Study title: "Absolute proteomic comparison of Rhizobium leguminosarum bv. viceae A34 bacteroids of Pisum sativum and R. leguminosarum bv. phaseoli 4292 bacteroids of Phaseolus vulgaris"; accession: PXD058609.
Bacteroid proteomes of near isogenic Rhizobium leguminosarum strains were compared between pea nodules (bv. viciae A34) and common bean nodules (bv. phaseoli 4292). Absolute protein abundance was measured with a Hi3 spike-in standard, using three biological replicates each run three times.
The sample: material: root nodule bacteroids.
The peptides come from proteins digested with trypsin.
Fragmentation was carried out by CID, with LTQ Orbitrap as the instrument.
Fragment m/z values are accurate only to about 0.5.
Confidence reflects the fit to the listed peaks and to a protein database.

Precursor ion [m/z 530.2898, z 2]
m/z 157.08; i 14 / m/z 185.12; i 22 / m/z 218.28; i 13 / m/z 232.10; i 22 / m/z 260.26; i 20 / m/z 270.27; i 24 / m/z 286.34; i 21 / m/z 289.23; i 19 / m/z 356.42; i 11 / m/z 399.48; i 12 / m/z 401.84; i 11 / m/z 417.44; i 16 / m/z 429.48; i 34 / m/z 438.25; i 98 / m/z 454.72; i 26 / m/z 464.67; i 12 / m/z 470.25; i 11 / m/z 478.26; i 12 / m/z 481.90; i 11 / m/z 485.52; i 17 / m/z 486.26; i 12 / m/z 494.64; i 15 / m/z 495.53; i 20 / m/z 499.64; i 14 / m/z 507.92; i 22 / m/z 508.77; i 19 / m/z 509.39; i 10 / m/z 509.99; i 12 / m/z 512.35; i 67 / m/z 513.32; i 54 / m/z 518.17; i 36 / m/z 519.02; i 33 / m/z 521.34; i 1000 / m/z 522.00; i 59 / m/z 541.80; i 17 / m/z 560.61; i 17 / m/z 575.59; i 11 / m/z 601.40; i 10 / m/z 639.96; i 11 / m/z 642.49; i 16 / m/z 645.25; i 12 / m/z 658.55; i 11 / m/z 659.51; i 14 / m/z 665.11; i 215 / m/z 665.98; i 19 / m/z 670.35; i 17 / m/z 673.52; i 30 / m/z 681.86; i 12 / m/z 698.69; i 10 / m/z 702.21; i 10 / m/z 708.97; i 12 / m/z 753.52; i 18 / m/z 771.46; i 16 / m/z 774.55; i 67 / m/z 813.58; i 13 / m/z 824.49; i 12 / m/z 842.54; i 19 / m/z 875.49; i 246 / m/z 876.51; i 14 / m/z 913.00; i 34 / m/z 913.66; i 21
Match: ALTDEQLAAK (confidence 0.99)
Mods: none | Elemental formula: C45H78N12O17 | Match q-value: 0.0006 | Organism: Rhizobium leguminosarum | Stretches of unproven order: A1-L2, D4-A9
Peak annotations: {"y(7)": 774.55, "y(8)": 875.49, "y(8)^2": 438.25, "b(2)": 185.12, "b(3)": 286.34, "b(9)": 913.66, "y(8)-18^2": 429.48, "precursor-18^2": 521.34, "y(8)+i": 876.51}